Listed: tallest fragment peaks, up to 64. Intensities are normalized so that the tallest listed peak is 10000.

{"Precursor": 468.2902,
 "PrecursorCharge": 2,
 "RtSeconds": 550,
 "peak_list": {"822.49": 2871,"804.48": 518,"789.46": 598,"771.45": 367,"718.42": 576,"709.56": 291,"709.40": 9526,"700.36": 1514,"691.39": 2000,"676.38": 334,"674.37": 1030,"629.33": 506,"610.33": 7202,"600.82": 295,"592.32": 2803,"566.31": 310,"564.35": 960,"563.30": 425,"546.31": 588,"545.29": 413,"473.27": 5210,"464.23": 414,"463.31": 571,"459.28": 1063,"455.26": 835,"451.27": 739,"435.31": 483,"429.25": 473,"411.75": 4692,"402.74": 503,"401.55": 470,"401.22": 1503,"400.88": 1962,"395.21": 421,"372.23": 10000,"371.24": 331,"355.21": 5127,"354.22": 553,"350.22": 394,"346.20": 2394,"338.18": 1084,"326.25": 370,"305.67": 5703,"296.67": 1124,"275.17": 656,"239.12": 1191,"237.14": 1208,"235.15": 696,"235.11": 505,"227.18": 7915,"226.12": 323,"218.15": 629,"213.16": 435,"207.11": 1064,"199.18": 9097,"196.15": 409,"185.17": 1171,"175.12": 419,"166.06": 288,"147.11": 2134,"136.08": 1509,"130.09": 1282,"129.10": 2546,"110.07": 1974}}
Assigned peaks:
y(1) +K 147.11
y(2) +A 218.15
y(3) +G 275.17
y(4) +P 372.23
y(5) +T 473.27
y(6) +H 610.33
y(6)^2+ 305.67
y(7) +V 709.40
y(7)^2+ 355.21
y(8) +L 822.49
y(8)^2+ 411.75
b(2) +IL 227.18
b(3) +V 326.25
b(4) +H 463.31
b(5) +T 564.35
y(1)-H2O 129.10
y(1)-NH3 130.09
y(4)-H2O 354.22
y(5)-H2O 455.26
y(6)-H2O 592.32
y(6)-H2O^2+ 296.67
y(7)-H2O 691.39
y(7)-H2O^2+ 346.20
y(8)-H2O 804.48
y(8)-H2O^2+ 402.74
b(8)-H2O 771.45
a(2) 199.18
a(4) 435.31
p-H2O^2+ 459.28
int LV-CO 185.17
int LV 213.16
int PGA 226.12
int VH 237.14
int HT 239.12
int VHT 338.18
int LVH 350.22
int LVHT 451.27
Imm-H 110.07
Proposed sequence: ILVHTPGAK, 99%
Molecular formula: C43H74N12O11
Intensity explained: 85%
Stretches of unproven order: none

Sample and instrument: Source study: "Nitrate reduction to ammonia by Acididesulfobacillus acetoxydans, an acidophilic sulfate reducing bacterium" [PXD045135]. Sample from Acididesulfobacillus acetoxydans. The sample: strain: DSM 29876; material: cells; medium: anoxic basal medium with glycerol and yeast extract; time: mid-exponential phase; treatment: sulfate as electron acceptor (20 mM sulfate). Protease used: trypsin. The spectra come from Orbitrap Exploris 480, and fragmentation was by HCD.